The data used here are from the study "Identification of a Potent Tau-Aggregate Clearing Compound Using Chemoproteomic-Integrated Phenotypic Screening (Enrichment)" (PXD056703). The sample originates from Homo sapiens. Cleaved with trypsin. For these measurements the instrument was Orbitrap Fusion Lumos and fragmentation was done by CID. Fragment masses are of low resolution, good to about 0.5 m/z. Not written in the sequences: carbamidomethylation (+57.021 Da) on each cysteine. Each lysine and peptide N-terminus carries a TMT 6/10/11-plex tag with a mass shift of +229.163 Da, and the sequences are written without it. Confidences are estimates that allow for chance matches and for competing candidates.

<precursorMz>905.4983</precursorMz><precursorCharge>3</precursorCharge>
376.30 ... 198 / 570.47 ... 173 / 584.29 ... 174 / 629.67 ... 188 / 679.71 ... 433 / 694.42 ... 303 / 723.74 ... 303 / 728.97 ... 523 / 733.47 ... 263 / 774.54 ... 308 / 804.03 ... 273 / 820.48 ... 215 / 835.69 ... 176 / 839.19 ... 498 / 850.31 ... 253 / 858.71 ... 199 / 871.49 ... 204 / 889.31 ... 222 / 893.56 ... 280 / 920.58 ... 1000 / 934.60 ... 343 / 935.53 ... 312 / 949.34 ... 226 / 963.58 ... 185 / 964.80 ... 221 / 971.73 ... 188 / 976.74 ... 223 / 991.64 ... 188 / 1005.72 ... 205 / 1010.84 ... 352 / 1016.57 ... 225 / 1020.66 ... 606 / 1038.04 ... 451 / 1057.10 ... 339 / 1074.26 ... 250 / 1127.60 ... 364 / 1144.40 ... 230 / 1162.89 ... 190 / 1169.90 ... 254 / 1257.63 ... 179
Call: none found
Neutral mass: 2713.473 Da